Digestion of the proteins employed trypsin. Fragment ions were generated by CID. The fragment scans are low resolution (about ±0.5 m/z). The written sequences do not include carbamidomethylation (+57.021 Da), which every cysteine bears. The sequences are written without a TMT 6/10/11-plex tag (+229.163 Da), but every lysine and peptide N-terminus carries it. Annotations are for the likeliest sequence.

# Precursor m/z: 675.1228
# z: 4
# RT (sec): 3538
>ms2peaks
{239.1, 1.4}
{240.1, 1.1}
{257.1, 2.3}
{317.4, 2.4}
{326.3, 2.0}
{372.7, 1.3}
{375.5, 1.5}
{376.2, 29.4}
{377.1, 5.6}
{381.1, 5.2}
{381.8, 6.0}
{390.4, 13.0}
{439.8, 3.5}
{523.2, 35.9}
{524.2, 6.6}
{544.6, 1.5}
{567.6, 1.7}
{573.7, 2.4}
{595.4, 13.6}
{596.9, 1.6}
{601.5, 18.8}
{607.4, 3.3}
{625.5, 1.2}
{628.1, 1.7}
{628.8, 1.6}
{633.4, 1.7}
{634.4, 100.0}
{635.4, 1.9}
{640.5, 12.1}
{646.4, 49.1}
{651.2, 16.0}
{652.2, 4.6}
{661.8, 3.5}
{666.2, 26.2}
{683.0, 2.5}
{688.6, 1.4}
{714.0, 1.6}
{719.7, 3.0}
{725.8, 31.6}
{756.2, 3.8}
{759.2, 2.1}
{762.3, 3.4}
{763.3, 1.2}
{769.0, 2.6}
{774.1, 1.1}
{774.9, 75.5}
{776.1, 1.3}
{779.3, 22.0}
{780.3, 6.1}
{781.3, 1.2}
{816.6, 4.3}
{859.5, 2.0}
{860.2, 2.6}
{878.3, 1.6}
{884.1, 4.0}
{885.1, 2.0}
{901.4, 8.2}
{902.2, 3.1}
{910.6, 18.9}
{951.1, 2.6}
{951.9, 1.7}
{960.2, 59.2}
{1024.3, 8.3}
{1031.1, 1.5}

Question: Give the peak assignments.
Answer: 376.2 = y1 +K, 523.2 = y2 +F, 651.2 = y3 +Q, 326.3 = y3²⁺, 779.3 = y4 +Q, 390.4 = y4²⁺, 439.8 = y5²⁺ +V, 646.4 = b7²⁺, 759.2 = b9²⁺ +PE, 816.6 = b10²⁺ +N, 910.6 = b12²⁺ +ST, 960.2 = b13²⁺ +V, 1024.3 = b14²⁺ +Q, 762.3 = y4-NH3, 901.4 = b12-H2O²⁺, 377.1 = y1 M+1, 524.2 = y2 M+1, 652.2 = y3 M+1, 763.3 = y4-NH3 M+1, 780.3 = y4 M+1

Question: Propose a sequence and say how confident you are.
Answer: EKEEFAVPENSTVQQFK (prob. 0.99)

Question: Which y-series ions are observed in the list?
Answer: y1, y2, y3, y4 and y5.

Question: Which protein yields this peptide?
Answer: Ubiquilin-2 (Ubqln2, Q9QZM0), residues 42 to 58.

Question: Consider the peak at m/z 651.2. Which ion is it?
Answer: m/z 651.2 is y3: the last 3 residues (QFK), charge 1+.

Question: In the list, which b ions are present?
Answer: b7, b9, b10, b12, b13 and b14.